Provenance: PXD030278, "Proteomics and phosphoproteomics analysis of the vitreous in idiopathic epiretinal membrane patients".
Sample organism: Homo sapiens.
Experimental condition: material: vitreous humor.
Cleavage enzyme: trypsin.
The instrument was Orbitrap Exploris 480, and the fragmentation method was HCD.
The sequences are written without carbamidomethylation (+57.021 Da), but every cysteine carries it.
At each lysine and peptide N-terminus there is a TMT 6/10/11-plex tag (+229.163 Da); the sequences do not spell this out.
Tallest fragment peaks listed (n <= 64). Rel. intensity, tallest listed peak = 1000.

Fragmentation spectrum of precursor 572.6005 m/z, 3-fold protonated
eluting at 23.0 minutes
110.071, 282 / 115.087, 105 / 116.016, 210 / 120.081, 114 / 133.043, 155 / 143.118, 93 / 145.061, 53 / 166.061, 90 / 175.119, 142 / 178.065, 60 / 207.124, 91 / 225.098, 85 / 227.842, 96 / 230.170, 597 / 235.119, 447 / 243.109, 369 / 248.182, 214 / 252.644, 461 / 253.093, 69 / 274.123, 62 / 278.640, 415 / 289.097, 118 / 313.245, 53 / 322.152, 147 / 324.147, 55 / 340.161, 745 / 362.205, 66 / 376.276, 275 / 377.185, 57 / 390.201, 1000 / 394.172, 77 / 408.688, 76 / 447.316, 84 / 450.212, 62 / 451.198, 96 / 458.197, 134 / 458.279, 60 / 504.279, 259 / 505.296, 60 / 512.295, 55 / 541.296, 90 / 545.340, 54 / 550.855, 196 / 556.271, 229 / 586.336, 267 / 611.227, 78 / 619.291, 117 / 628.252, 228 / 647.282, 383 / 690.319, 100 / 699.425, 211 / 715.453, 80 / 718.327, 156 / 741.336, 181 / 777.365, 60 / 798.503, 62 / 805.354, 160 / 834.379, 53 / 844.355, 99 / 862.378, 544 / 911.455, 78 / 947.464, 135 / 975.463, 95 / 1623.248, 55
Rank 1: CPCASGLLCQPHS, near certain, 99%
Modified residues: only the fixed ones
Theoretical neutral mass: 1714.7792 Da
Mass error: +0.3 ppm
Intensity explained: 59%
Bond coverage: 9 of 12
Protein match: Dickkopf-related protein 3 (DKK3, Q9UBP4)
Protein's organism: Homo sapiens
Observed mass: 1714.780 Da
Specificity: one end was not made by the enzyme
Annotated peaks: {"y2": 243.109, "y3": 340.161, "y5": 628.252, "y6": 741.336, "y8": 911.455, "b1": 390.201, "b3": 647.282, "b4": 718.327, "b5": 805.354, "b6": 862.378, "b7": 975.463, "y2-H2O": 225.098, "y3-H2O": 322.152, "y4-H2O": 450.212, "y4-NH3": 451.198, "y5-NH3": 611.227, "b6-H2O": 844.355, "a1": 362.205, "a3": 619.291, "a6": 834.379, "a7": 947.464, "internal-SG": 145.061, "internal-PH-CO": 207.124, "internal-PH": 235.119, "internal-LC": 274.123, "internal-CQ": 289.097, "Imm-H": 110.071, "Imm-C(cam)": 133.043, "tag ion": 230.170}